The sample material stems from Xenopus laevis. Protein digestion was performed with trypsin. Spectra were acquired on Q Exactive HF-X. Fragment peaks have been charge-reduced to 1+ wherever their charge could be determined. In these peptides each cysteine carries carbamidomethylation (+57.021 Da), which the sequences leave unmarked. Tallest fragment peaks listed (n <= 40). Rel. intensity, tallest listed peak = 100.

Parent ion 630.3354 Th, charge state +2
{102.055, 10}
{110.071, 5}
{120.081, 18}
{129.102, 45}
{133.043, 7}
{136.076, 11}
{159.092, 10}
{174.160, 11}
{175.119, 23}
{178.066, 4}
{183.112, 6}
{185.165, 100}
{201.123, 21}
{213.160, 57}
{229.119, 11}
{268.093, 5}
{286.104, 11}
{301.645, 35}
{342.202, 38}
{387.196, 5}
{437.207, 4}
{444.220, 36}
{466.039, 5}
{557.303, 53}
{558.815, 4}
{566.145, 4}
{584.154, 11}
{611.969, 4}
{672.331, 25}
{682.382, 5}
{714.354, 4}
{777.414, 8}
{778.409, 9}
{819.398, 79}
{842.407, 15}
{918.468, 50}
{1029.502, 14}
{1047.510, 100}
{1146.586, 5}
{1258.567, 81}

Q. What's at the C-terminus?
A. That is arginine (R).

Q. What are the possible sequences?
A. LVEVFDIGPDR, near certain, 99%

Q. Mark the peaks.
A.
imm E	102.055
imm F	120.081
y(1)	175.119
a(2)	185.165
internal VE-28	201.123
b(2)	213.160
internal VE	229.119
b(3)	342.202
y(3)	387.196
y(4)	444.220
y(5)	557.303
y(6)	672.331
y(7)	819.398
y(8)	918.468
y(9)-18	1029.502
y(9)	1047.510
y(10)	1146.586

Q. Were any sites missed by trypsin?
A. Zero missed sites.

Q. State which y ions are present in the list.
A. y1, y3, y4, y5, y6, y7, y8, y9 and y10.

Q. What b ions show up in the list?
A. b2 and b3.

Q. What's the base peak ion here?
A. Identity of m/z 185.165: a(2) - the first 2 residues (LV), charge 1+, minus CO.